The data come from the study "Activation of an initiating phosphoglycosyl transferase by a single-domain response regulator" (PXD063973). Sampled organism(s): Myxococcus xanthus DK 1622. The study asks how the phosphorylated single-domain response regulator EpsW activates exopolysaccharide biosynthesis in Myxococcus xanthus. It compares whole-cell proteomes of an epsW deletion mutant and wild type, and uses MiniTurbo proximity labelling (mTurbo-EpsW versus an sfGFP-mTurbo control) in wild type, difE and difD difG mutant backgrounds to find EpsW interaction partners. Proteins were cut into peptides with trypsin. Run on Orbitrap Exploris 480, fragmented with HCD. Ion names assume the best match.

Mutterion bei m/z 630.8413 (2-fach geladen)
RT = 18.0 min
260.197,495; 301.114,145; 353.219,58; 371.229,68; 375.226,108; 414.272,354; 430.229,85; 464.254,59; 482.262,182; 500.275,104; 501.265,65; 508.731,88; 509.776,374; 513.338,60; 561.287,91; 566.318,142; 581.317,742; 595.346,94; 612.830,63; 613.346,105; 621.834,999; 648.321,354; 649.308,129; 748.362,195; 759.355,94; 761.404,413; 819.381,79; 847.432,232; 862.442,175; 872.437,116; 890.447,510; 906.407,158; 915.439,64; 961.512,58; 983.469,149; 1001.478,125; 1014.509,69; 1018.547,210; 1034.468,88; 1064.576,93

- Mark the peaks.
  y2+ +LK at 260.20, y3+ +D at 375.23, y5+ +AD at 561.29, y6+ +S at 648.32, y7+ +L at 761.40, y8+ +E at 890.45, y9+ +K at 1018.55, y9++ at 509.78, y10++ +L at 566.32, b3+ +ELK at 371.23, b4+ +E at 500.28, b9+ at 1001.48, y8-H2O+ at 872.44, y9-NH3++ at 501.27, b3-H2O+ at 353.22, b4-H2O+ at 482.26, b5-H2O+ at 595.35, b9-H2O+ at 983.47, precursor-H2O++ at 621.83

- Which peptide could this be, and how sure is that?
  {"ELKELSADDLK": "probable, 90%"}

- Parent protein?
  Large ribosomal subunit protein uL29 (rpmC, Q1D767), residues 10 to 20.

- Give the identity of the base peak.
  Ion precursor-H2O++ is the peak at m/z 621.834: the whole peptide after loss of water.

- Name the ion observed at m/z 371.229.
  m/z: 371.229 | Ion: b3+ | Description: the first 3 residues (ELK), charge 1+